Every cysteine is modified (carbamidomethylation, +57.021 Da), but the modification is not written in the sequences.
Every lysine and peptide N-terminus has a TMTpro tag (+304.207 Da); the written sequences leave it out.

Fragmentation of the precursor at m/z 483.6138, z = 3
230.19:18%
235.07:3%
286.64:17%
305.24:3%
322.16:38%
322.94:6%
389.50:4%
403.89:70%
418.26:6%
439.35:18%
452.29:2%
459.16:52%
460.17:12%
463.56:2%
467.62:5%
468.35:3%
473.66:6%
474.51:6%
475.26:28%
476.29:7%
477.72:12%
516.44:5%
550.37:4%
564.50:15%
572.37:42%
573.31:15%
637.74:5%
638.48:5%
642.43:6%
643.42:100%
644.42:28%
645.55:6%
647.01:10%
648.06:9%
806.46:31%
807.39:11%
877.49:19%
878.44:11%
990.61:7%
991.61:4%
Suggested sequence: IGPAYALHFR (99%)
Modifications: only the fixed ones
Chemical formula: C63[13C]7H106N16[15N]2O15
Theoretical neutral mass: 1447.8261 Da
Error: -4.5 ppm
Bonds covered: 4 of 9
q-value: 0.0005
Protein match: Band 4.1-like protein 4B (EPB41L4B, Q9H329)
Observed mass: 1447.820 Da
Assignments: 322.16: y(2), 459.16: y(3), 230.19: y(3)++, 516.44: y(9)++, 418.26: b(1), 475.26: b(2), 990.61: b(7), 564.50: b(8)++, 305.24: y(2)-NH3, 286.64: y(4)++ or b(3)++, 403.89: y(6)++ or b(5)++, 439.35: y(7)++ or b(6)++, 572.37: y(4) or b(3), 643.42: y(5) or b(4), 806.46: y(6) or b(5), 877.49: y(7) or b(6), 477.72: precursor-H2O+++, 460.17: y(3) M+1, 476.29: b(2) M+1, 991.61: b(7) M+1

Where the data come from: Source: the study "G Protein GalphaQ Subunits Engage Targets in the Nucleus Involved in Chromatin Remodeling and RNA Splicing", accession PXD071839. The sample was taken from Homo sapiens. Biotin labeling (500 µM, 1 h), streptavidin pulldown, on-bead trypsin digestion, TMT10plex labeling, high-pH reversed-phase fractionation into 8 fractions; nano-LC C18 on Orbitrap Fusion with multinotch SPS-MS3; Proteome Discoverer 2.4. Sample conditions: strain: HEK293A; material: cells; extract: streptavidin pulldown of biotinylated proteins; multiplexed conditions: Galphaq(Q209L)-TurboID, Galphaq(wild type)-TurboID, TurboID-CaaX control. Enzyme used for proteolysis: trypsin. For these measurements the instrument was Orbitrap Fusion and fragmentation was done by CID. Fragment tolerance: 0.5 m/z.